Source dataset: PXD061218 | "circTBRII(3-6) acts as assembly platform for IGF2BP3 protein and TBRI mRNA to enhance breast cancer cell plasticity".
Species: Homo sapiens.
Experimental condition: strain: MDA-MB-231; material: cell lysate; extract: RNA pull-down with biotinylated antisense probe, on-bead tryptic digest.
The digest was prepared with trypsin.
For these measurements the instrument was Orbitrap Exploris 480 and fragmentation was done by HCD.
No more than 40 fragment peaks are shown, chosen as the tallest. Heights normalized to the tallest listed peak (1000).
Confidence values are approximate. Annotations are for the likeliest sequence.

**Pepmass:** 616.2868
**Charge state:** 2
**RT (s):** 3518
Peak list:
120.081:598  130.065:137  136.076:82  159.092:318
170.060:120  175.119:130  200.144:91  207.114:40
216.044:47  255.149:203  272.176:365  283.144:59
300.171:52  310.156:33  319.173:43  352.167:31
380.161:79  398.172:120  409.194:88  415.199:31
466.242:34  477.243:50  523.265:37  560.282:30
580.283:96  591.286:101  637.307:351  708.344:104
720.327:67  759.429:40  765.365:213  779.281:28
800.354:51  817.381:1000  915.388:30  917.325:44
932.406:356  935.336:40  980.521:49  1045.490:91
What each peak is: 175.119 -> y1 +R, 477.243 -> y4 +STN, 591.286 -> y5 +N, 720.327 -> y6 +E, 817.381 -> y7 +P, 409.194 -> y7^2+, 932.406 -> y8 +D, 1045.490 -> y9 +L, 300.171 -> b2 +WL, 415.199 -> b3 +D, 800.354 -> y7-17, 915.388 -> y8-17, 272.176 -> a2, 159.092 -> immonium W
Putative peptide: WLDPENSTNR
Confidence in the match: very high
Mods: none
Theoretical neutral mass: 1230.5629 Da
Bond coverage: 7 of 9
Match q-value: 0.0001
From protein: Protein ecdysoneless homolog (ECD, O95905)
Location: 128-137
Precursor neutral mass: 1230.559 Da